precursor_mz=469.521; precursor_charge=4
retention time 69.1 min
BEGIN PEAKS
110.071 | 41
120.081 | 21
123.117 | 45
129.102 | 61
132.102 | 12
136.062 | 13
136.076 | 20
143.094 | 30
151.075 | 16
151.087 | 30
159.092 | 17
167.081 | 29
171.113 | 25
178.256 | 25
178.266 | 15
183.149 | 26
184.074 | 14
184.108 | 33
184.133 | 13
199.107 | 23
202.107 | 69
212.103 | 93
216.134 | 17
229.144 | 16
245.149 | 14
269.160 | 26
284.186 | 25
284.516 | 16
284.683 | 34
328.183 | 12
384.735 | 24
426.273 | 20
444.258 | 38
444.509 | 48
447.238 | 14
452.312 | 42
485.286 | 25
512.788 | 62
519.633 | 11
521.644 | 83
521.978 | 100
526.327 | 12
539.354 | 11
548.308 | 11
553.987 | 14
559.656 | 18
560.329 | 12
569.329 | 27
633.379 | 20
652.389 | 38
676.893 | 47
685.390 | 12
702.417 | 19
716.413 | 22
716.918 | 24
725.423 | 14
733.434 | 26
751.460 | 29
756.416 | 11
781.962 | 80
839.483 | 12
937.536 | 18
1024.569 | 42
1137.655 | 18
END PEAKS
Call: TPNPLSKISWVNRLHL
Conf.: 99%
PTMs: none | Molecular formula: C86H139N25O22 | Monoisotopic mass: 1874.0527 Da | Organism: Homo sapiens | Neutral mass: 1874.055 Da
Labelled peaks:
BEGIN PEAKS
110.071 | 41 [Imm-H]
120.081 | 21 [unknown]
123.117 | 45 [unknown]
129.102 | 61 [unknown]
132.102 | 12 [y1]
136.062 | 13 [unknown]
136.076 | 20 [unknown]
143.094 | 30 [unknown]
151.075 | 16 [unknown]
151.087 | 30 [unknown]
159.092 | 17 [Imm-W]
167.081 | 29 [unknown]
171.113 | 25 [a2]
178.256 | 25 [unknown]
178.266 | 15 [unknown]
183.149 | 26 [unknown]
184.074 | 14 [unknown]
184.108 | 33 [unknown]
184.133 | 13 [unknown]
199.107 | 23 [b2]
202.107 | 69 [unknown]
212.103 | 93 [unknown]
216.134 | 17 [unknown]
229.144 | 16 [unknown]
245.149 | 14 [unknown]
269.160 | 26 [y2]
284.186 | 25 [unknown]
284.516 | 16 [unknown]
284.683 | 34 [unknown]
328.183 | 12 [unknown]
384.735 | 24 [unknown]
426.273 | 20 [int. PLSK]
444.258 | 38 [y15(4+)]
444.509 | 48 [y15(4+) 13C]
447.238 | 14 [unknown]
452.312 | 42 [unknown]
485.286 | 25 [unknown]
512.788 | 62 [y8(2+)]
519.633 | 11 [unknown]
521.644 | 83 [y13(3+)]
521.978 | 100 [y13(3+) 13C]
526.327 | 12 [unknown]
539.354 | 11 [int. PLSKI]
548.308 | 11 [unknown]
553.987 | 14 [unknown]
559.656 | 18 [y14(3+)]
560.329 | 12 [y9-H2O(2+)]
569.329 | 27 [y9(2+)]
633.379 | 20 [y10(2+)]
652.389 | 38 [y5]
676.893 | 47 [y11(2+)]
685.390 | 12 [unknown]
702.417 | 19 [unknown]
716.413 | 22 [unknown]
716.918 | 24 [unknown]
725.423 | 14 [unknown]
733.434 | 26 [y12(2+)]
751.460 | 29 [y6]
756.416 | 11 [unknown]
781.962 | 80 [y13(2+)]
839.483 | 12 [unknown]
937.536 | 18 [y7]
1024.569 | 42 [y8]
1137.655 | 18 [y9]
END PEAKS

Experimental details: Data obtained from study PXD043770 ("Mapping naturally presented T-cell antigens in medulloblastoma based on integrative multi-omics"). In terms of species, the sample is from Homo sapiens. The sample: material: brain tumor tissue; clinical group: medulloblastoma; extract: HLA class II immunoprecipitation (Tü39 and L243). Protease digestion: not performed. Fragmentation by HCD; spectra measured on Orbitrap Fusion Lumos.